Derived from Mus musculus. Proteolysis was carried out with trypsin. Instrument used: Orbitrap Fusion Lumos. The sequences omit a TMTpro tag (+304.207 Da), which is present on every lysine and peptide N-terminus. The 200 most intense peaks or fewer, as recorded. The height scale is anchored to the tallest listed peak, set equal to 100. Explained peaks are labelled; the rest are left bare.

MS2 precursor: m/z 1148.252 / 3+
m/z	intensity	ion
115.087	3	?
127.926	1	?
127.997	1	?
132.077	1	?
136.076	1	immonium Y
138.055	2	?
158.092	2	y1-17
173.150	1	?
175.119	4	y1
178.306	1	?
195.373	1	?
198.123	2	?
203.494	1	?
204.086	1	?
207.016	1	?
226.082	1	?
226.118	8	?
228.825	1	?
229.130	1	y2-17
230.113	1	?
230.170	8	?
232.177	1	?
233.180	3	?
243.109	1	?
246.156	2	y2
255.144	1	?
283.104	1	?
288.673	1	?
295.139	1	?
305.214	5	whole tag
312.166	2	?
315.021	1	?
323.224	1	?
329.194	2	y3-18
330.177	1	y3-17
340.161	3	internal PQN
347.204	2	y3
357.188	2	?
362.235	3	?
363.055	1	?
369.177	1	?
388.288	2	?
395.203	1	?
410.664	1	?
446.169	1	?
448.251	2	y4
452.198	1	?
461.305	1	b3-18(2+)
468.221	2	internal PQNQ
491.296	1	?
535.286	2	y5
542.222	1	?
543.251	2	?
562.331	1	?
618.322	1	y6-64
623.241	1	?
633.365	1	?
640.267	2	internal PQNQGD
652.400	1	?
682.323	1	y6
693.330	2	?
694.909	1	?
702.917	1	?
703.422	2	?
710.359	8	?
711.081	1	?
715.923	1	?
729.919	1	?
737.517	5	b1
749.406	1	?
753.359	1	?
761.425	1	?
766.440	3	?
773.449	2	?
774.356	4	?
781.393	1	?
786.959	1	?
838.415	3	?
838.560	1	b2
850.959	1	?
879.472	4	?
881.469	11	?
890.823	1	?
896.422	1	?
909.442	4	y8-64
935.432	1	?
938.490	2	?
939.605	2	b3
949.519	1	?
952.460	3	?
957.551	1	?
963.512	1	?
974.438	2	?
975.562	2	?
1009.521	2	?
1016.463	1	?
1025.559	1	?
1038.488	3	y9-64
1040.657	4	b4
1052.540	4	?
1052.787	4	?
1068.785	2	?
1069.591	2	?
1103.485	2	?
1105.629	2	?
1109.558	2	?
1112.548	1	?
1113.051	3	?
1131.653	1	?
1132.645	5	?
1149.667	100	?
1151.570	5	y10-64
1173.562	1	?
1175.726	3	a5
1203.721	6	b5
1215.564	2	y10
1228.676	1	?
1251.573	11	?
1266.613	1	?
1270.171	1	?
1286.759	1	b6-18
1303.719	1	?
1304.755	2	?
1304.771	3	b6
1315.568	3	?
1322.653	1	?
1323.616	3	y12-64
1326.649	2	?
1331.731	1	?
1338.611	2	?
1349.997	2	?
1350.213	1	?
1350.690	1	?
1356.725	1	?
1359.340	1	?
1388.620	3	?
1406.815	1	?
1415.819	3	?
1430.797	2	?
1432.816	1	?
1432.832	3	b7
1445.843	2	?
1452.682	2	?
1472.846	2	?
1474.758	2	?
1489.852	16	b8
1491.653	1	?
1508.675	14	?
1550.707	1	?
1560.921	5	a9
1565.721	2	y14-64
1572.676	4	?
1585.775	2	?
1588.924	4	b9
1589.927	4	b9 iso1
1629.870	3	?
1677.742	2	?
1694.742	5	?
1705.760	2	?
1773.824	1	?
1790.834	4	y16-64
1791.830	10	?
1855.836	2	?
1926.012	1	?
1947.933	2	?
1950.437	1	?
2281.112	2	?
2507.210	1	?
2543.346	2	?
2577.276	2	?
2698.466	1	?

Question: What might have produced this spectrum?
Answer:
  KTTTYTQGVPQNQGDLEYQM[Oxidation]STTAR (confidence 99%)

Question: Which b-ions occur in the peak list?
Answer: b1, b2, b3, b4, b5, b6, b7, b8 and b9.

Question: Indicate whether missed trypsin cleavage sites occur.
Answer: Count: 1. Location: after K1.

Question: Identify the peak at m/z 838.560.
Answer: Identity of m/z 838.560: b2 - the first 2 residues (KT), charge 1+.